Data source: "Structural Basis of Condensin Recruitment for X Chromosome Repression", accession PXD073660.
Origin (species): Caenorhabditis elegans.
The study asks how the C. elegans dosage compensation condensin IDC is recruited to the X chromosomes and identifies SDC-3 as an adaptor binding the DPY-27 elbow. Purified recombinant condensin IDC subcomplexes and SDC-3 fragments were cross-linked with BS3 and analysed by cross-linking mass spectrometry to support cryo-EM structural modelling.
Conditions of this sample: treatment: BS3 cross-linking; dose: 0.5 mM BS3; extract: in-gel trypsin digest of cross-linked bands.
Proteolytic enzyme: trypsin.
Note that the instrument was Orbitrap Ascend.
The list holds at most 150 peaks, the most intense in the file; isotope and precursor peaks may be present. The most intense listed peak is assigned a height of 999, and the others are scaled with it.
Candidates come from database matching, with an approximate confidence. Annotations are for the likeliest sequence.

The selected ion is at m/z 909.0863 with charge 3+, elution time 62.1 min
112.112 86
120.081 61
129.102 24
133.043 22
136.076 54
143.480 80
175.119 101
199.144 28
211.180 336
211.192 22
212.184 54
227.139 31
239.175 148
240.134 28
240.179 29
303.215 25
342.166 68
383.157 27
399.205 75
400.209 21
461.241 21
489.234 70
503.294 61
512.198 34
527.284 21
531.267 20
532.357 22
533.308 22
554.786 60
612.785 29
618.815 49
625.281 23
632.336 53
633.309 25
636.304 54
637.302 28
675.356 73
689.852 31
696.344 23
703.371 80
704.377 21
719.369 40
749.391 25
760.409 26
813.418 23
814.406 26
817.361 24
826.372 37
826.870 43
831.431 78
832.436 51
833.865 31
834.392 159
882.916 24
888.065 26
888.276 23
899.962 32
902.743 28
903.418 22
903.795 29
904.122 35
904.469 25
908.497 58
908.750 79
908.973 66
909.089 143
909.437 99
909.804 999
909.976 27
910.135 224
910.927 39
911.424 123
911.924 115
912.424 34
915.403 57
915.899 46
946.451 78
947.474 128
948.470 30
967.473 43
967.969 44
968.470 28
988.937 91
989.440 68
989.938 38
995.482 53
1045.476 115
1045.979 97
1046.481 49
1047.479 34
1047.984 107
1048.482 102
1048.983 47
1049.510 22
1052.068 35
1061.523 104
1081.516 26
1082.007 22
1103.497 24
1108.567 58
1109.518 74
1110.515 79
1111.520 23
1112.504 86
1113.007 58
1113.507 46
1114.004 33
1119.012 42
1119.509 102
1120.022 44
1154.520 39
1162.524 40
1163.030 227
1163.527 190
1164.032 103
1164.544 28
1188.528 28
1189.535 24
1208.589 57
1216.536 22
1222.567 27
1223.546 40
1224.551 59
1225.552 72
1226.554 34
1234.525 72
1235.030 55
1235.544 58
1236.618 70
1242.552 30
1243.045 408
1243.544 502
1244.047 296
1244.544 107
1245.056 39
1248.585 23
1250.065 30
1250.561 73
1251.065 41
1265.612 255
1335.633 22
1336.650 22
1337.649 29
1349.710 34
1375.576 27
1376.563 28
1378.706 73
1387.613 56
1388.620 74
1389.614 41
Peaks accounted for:
* 112.112 = a1
* 120.081 = immonium F
* 129.102 = y1-H2O
* 133.043 = immonium C(cam)
* 136.076 = immonium Y
* 199.144 = a2
* 227.139 = b2
* 342.166 = b3
* 461.241 = a4
* 489.234 = b4
* 532.357 = y4
* 636.304 = b5
* 637.302 = b5 iso1
* 696.344 = y12++
* 749.391 = b6
* 833.865 = y14++
* 903.418 = parent-NH3+++
* 909.089 = parent+++
* 915.403 = y15++
* 915.899 = y15++ iso1
* 988.937 = y16++
* 989.440 = y16++ iso1
* 989.938 = y16++ iso2
* 1045.476 = y17++
* 1045.979 = y17++ iso1
* 1046.481 = y17++ iso2
* 1119.012 = y18++
* 1119.509 = y18++ iso1
* 1250.065 = y20++
* 1250.561 = y20++ iso1
* 1251.065 = y20++ iso2
Proposed peptide: [+26.0157]-ISDFFLFYC[+57.0215]DQVDDATDDTRKK
Estimated probability: 0.35